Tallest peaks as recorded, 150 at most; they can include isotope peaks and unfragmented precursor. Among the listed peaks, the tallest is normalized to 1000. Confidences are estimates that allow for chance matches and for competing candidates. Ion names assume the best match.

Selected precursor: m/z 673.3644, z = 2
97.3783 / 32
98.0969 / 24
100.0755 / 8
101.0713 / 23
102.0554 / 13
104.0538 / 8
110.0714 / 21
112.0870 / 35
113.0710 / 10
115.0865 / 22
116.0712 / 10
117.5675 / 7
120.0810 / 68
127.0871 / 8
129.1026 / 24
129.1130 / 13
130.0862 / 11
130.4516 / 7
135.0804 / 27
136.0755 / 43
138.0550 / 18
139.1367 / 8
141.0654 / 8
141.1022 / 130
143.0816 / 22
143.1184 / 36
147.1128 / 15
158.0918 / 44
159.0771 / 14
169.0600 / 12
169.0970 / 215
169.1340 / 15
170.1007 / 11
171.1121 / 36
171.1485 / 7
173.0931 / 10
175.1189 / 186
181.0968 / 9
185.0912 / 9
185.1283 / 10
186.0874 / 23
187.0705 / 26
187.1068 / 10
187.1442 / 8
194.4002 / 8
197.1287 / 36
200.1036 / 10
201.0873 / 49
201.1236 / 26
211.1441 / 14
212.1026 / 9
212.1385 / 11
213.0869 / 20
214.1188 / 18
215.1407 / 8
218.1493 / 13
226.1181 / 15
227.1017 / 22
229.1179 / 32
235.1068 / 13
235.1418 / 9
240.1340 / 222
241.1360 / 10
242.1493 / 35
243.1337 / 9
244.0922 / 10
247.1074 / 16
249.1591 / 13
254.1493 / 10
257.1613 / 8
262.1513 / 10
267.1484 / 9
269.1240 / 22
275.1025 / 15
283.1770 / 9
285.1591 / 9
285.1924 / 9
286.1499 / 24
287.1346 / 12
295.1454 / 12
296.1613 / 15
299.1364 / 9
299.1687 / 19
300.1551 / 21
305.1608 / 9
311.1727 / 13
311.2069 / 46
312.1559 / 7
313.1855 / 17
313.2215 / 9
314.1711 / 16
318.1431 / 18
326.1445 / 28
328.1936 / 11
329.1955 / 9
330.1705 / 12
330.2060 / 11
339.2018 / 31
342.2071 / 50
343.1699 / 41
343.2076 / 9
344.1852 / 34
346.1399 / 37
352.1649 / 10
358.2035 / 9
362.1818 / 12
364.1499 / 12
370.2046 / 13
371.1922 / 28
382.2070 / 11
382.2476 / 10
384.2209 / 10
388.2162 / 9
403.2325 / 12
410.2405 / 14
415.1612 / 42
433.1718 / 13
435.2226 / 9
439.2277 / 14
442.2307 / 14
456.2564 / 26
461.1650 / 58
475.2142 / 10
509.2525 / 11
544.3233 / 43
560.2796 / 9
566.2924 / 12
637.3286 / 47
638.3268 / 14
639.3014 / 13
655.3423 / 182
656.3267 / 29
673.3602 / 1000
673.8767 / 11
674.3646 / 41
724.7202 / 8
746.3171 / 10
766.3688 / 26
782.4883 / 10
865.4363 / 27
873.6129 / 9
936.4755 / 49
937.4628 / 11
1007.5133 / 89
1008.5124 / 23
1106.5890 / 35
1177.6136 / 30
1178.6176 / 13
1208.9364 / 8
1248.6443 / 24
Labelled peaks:
y1 +R	175.12
y3 +VE	403.23
y4 +Y	566.29
y5 +A	637.33
y6 +E	766.37
y7 +V	865.44
y8 +A	936.48
y9 +A	1007.51
y10 +V	1106.59
y11 +A	1177.61
y12 +A	1248.64
b2 +PA	169.10
b3 +A	240.13
b4 +V	339.20
b5 +A	410.24
y1-NH3	158.09
y2-H2O	286.15
y2-NH3	287.13
a2	141.10
a3	212.14
a4	311.21
precursor²⁺	673.36
internal AA-CO	115.09
internal AA	143.08
internal AV-CO	143.12
internal AV	171.11
internal EA-CO	173.09
internal EA	201.09
internal VE-CO	201.12
internal VE	229.12
internal AY	235.11
internal AAV	242.15
internal AVE	300.16
internal AAVA	313.19
internal EAY-H2O	346.14
internal EAY	364.15
internal AAVE	371.19
immonium E	102.06
immonium R-NH3	112.09
immonium R	129.11
immonium Y	136.08
b2 iso1	170.10
b3 iso1	241.14
y5 iso1	638.33
y9 iso1	1008.51
y11 iso1	1178.62
Candidate: PAAVAAVEAYVER (prob. 99%)
Molecular formula: C60H96N16O19
Monoisotopic mass: 1344.7038 Da
Precursor error: +7.8 ppm
Matched intensity: 61%
Cleavages seen: 11 of 12
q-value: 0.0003
Specificity: one end was not made by the enzyme
Order taken from the database: V11-E12

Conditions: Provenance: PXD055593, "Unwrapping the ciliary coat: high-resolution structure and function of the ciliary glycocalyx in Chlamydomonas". The origin of the sample is Chlamydomonas reinhardtii. Experimental condition: strain: M32; genotype: wild type; material: isolated cilia. Protease used: trypsin. Acquisition: HCD on Q Exactive HF.